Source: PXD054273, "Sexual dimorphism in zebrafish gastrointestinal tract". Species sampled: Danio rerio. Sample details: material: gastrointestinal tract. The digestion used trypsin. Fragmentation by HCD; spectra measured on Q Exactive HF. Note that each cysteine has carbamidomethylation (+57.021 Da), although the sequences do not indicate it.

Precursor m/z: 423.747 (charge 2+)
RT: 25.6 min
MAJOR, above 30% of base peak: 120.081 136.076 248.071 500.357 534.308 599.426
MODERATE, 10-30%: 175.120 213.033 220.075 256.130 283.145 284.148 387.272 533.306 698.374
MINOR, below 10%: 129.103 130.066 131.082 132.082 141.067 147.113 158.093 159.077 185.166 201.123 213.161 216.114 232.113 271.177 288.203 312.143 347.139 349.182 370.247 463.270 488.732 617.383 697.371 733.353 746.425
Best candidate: SCVIVIR
Reliability: toss-up
Next best: SCVIVLR, long shot
These differ only by I and L, which have the same mass.
Ions assigned for the first candidate: 158.093 y1-NH3 | 175.120 y1 | 185.166 VI-CO internal | 213.161 VI internal | 220.075 a2 | 248.071 b2 | 271.177 y2-NH3 | 288.203 y2 | 347.139 b3 | 370.247 y3-NH3 | 387.272 y3 | 500.357 y4 | 599.426 y5